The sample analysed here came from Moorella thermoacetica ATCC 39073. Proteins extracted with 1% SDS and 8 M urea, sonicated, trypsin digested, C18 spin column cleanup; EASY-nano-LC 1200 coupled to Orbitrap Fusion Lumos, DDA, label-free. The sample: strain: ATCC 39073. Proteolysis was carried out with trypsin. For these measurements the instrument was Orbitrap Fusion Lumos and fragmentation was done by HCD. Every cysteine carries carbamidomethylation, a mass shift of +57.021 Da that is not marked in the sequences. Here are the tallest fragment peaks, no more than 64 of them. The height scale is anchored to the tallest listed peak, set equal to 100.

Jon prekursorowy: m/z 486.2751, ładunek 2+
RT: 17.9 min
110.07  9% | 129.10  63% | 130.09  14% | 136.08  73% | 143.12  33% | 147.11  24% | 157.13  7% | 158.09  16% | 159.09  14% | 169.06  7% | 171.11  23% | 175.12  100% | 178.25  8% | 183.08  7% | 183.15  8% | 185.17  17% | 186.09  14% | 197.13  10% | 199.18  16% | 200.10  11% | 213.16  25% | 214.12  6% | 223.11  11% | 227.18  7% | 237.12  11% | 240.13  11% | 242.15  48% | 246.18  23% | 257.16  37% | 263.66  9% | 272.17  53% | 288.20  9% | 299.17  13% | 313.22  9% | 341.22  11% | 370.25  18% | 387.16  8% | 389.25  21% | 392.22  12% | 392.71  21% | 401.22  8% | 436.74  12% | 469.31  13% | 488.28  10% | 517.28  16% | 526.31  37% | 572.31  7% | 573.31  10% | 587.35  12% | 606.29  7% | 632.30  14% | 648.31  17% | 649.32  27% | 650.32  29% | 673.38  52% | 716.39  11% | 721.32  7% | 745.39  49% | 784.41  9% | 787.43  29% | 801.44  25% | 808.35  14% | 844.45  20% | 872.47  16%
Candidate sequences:
1. VAQFHTLR (prob. 99%)
Elemental formula: C44H70N14O11 | Calculated monoisotopic mass: 970.5348 Da | Precursor mass error: +0.8 ppm | Intensity explained: 33% | Bonds covered: 7 of 7 | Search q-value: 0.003 | Neutral mass: 970.536 Da | Cleavage: one end was not made by the enzyme
Peaks accounted for:
* 110.07 = immonium H
* 143.12 = a2
* 158.09 = y1-17
* 171.11 = b2
* 175.12 = y1
* 263.66 = y4^2
* 288.20 = y2
* 299.17 = b3
* 389.25 = y3
* 392.22 = y6-18^2
* 392.71 = y6-17^2
* 401.22 = y6^2
* 436.74 = y7^2
* 526.31 = y4
* 673.38 = y5
* 784.41 = y6-17
* 801.44 = y6
* 872.47 = y7